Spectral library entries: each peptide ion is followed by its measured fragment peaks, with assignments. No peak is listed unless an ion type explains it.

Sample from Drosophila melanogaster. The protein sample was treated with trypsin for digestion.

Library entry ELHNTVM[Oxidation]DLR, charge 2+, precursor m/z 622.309
110.07   51.61 <Imm-H>, 175.12   21.11 <y1>, 201.12   4.09 <TV internal>, 215.14   15.83 <a2>,
251.15   5.29 <LH internal>, 252.11   15.53 <HN internal>, 288.20   100.00 <y2>, 362.18   20.02 <b3-18>,
380.19   25.95 <b3>, 469.25   27.17 <y8-64(2+)>, 476.23   9.51 <b4-18>, 492.74   7.63 <y8-17(2+)>,
494.24   8.19 <b4>, 501.25   31.18 <y8(2+)>, 557.78   3.85 <y9(2+)>, 585.34   8.22 <y5-64>,
590.31   11.89 <parent-64(2+)>, 595.29   5.80 <b5>, 613.31   15.70 <parent-18(2+)>, 649.33   9.75 <y5>,
686.39   19.90 <y6-64>, 750.39   17.43 <y6>, 800.43   48.68 <y7-64>, 864.43   37.16 <y7>,
937.48   10.21 <y8-64>, 1001.49   5.19 <y8>
Posterior probability: 99%